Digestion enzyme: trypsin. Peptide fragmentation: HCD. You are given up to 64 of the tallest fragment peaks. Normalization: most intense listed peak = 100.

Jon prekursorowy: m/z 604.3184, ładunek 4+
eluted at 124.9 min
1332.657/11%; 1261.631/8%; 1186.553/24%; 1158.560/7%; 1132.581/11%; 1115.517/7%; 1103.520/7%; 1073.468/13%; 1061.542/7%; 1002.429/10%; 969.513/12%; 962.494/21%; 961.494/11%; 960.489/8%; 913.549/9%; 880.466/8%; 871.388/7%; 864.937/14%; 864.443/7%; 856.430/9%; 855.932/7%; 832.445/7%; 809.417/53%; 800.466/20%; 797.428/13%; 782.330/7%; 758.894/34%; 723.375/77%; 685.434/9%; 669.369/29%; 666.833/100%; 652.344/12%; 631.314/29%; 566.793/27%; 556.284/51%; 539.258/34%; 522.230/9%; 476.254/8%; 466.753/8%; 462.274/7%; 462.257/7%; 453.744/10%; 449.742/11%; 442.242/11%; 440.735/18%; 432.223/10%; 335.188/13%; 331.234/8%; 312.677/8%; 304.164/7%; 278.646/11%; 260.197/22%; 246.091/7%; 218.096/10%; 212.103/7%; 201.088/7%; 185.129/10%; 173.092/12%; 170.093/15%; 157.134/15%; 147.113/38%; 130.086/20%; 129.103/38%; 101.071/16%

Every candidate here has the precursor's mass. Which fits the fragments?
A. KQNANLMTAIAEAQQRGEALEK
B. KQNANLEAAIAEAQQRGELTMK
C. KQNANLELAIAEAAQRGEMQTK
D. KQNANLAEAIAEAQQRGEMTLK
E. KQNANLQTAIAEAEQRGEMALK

Answer: E
b and y ions matched in the spectrum: 6 for A, 7 for B, 6 for C, 8 for D and 23 for E.

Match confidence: near certain, 99%
Matched peaks:
ion	m/z
y1	147.11
y2	260.20
y3	331.23
y4	462.27
y8(2+)	466.75
y9	1061.54
y10	1132.58
y10(2+)	566.79
y11	1261.63
y11(2+)	631.31
y12	1332.66
y12(2+)	666.83
y13(2+)	723.38
y14(2+)	758.89
y15(2+)	809.42
b4	442.24
b5	556.28
b5(2+)	278.65
b6	669.37
b6(2+)	335.19
b7	797.43
b8(2+)	449.74
b9	969.51
y1-H2O	129.10
y1-NH3	130.09
y16-H2O(2+)	864.44
y16-NH3(2+)	864.94
b5-NH3	539.26
b6-NH3	652.34
b8-H2O	880.47
b8-H2O(2+)	440.74
b9-H2O(2+)	476.25
int(AI-CO)	157.13
int(TA)	173.09
int(AI)	185.13
int(AE)	201.09
immonium Q	101.07